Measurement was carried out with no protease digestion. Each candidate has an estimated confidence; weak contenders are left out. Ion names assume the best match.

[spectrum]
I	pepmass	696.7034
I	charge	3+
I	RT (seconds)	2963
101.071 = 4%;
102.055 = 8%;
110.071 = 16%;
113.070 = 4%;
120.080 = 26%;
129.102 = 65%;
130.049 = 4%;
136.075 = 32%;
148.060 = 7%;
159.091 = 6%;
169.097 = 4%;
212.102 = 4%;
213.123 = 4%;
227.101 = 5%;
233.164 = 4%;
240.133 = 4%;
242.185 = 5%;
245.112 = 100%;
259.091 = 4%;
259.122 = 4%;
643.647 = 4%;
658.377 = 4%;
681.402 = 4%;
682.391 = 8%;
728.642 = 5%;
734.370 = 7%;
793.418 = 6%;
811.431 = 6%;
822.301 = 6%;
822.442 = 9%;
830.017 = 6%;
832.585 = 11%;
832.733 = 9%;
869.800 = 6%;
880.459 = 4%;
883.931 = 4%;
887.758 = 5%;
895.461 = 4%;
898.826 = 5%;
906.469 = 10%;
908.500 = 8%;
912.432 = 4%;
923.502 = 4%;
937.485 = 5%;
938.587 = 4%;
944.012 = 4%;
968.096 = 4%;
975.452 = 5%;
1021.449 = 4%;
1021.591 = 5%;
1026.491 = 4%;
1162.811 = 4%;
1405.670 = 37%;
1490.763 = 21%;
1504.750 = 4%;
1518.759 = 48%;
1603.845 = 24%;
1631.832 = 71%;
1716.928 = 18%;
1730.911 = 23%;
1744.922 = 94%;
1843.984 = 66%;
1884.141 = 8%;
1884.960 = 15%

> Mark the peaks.
148.06 = y1, 245.11 = y2, 242.19 = b2, 734.37 = b6, 1405.67 = b12, 1518.76 = b13, 1631.83 = b14, 1744.92 = b15, 1843.98 = b16, 130.05 = y1-H2O, 227.10 = y2-H2O, 793.42 = y14-NH3²⁺, 1490.76 = a13, 1603.85 = a14, 1716.93 = a15, 102.06 = imm(E), 110.07 = imm(H), 120.08 = imm(F), 136.08 = imm(Y)

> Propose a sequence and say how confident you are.
LKDEFTYEKGGHIILVPE - confident